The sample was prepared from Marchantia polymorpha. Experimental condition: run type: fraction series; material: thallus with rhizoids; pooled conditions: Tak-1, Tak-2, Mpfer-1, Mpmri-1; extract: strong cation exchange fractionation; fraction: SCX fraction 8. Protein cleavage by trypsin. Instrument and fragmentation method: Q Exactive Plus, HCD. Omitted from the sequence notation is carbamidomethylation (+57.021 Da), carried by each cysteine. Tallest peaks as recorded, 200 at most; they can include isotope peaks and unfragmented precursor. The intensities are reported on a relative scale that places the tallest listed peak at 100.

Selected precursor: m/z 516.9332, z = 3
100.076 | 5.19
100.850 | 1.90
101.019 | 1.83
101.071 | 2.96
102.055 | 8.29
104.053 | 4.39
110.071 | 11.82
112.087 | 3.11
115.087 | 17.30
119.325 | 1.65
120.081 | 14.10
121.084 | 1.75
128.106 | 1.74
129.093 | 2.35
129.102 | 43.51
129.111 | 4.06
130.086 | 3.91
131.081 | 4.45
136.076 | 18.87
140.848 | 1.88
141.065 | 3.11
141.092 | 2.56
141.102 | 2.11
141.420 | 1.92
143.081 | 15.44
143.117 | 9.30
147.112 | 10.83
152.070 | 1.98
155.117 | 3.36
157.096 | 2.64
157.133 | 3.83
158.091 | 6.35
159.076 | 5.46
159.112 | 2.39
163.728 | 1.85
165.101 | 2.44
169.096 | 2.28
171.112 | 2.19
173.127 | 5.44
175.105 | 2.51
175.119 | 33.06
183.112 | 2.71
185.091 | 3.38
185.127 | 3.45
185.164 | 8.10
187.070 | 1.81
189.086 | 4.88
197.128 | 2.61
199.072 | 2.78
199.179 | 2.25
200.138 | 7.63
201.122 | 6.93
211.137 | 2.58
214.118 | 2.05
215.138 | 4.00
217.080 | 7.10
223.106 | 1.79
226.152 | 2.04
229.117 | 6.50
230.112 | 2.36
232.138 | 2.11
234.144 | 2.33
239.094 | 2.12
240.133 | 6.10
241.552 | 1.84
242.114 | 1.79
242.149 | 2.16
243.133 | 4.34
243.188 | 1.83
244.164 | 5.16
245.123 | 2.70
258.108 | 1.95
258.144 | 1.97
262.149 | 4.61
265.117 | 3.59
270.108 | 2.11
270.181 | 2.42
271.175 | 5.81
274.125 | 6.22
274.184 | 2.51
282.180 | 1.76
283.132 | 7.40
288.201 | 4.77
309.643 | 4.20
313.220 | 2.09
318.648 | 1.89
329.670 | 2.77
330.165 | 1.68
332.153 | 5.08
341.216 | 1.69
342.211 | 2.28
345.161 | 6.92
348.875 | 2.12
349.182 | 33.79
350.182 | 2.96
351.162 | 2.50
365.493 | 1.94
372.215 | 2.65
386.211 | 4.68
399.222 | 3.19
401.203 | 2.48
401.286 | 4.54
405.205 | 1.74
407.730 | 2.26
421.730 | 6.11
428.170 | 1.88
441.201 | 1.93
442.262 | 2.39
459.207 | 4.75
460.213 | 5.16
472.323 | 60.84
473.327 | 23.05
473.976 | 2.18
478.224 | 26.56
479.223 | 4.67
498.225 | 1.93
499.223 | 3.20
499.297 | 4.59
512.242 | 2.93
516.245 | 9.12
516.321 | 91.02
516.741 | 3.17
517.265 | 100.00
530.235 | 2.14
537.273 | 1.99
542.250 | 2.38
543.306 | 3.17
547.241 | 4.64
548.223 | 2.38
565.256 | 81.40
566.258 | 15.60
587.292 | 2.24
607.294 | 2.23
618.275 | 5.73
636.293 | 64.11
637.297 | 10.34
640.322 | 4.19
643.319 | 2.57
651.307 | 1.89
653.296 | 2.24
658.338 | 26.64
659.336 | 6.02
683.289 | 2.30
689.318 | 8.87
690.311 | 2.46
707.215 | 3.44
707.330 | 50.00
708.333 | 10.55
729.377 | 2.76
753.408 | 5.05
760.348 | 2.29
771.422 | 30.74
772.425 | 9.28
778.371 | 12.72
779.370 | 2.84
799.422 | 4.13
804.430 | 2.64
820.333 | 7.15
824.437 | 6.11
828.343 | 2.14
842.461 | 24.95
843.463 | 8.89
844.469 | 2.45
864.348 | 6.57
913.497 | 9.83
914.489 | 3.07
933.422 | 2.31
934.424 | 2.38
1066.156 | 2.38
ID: AKLETDLAAASESSR (prob. 0.95)
Modified residues: none; Calculated mass: 1547.7791 Da; Precursor mass error: -0.9 ppm; Explained intensity: 52%; Backbone bonds with an ion: 13 of 14; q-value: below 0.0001; From protein: C2 domain-containing protein (AXG93_879s1070, A0A176WS12); Residues: 549-563; Species: Marchantia polymorpha; Neutral mass: 1547.778 Da; Order not shown by the fragments: A1-K2
Annotated peaks: 565.256 is y5, 636.293 is y6, 707.330 is y7, 349.182 is y3, 175.119 is y1, 771.422 is b7, 658.338 is b6, 478.224 is y4, 842.461 is b8, 115.087 is int. AA-CO, 566.258 is y5 M+1, 143.081 is int. AA, 778.371 is y8, 708.333 is y7 M+1, 637.297 is y6 M+1, 913.497 is b9, 772.425 is b7 M+1, 843.463 is b8 M+1, 689.318 is y7-H2O, 102.055 is E immonium, 200.138 is b2, 283.132 is y5^2+, 217.080 is int. TD, 201.122 is int. DL-CO, 345.161 is y7-H2O^2+, 229.117 is int. DL, 158.091 is y1-NH3, 274.125 is y5-H2O^2+, 421.730 is b8^2+, 659.336 is b6 M+1, 618.275 is y6-H2O, 159.076 is int. AS, 460.213 is y4-H2O, 332.153 is y3-NH3, 753.408 is b7-H2O, 189.086 is int. TD-CO, 459.207 is int. LETD, 386.211 is b7^2+, 479.223 is y4 M+1, 547.241 is y5-H2O, 262.149 is y2, 131.081 is int. AS-CO, 243.133 is int. LE, 309.643 is y6-H2O^2+, 640.322 is b6-H2O, 129.111 is R immonium, 215.138 is int. LE-CO, 157.133 is int. LA-CO, 185.127 is int. LA, 543.306 is b5, 141.065 is int. AS-H2O, 112.087 is R-NH3 immonium, 779.370 is y8 M+1, 199.072 is int. TD-H2O, 329.670 is b6^2+, 183.112 is b2-NH3, 245.123 is y2-NH3, 401.203 is int. TDLA, 690.311 is y7-NH3, 844.469 is b8 M+2, 442.262 is b4, 548.223 is y5-NH3, 230.112 is int. AAS, 760.348 is y8-H2O, 313.220 is b3, 214.118 is int. AAA, 318.648 is y6^2+, 330.165 is int. TDL